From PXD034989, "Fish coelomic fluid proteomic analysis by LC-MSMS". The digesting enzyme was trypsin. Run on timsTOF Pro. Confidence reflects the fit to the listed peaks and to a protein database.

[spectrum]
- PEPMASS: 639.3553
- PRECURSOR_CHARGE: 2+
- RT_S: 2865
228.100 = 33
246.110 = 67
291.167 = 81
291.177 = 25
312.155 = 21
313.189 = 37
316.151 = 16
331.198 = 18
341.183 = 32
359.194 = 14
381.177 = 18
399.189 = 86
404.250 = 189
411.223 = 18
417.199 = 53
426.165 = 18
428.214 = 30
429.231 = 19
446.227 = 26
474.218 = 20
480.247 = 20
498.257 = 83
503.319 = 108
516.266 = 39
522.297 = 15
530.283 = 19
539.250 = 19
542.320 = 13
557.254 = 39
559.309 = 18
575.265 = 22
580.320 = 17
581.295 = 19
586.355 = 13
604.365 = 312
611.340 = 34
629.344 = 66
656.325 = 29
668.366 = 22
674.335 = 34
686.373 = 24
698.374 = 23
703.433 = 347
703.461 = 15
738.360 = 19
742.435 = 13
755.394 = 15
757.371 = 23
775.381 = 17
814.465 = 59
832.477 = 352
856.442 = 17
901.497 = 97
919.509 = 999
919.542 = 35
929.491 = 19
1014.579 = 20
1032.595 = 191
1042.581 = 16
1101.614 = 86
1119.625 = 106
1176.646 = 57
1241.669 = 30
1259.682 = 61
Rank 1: TGSLSISDIRTK - 65% / TGSLSIDSIRTK - 35%
Two adjacent residues could be the other way round.
Observed mass: 1276.696 Da
Fragment ions (top candidate): 919.509: y8, 832.477: y7, 1032.595: y9, 404.250: y3, 1119.625: y10, 901.497: y8-H2O, 1101.614: y10-H2O, 246.110: b3, 814.465: y7-H2O, 1176.646: y11, 228.100: b3-H2O, 341.183: b4-H2O, 428.214: b5-H2O, 446.227: b5, 1014.579: y9-H2O, 429.231: int. ISDI, 559.309: b6, 856.442: b9-H2O, 580.320: y11-NH3++, 359.194: b4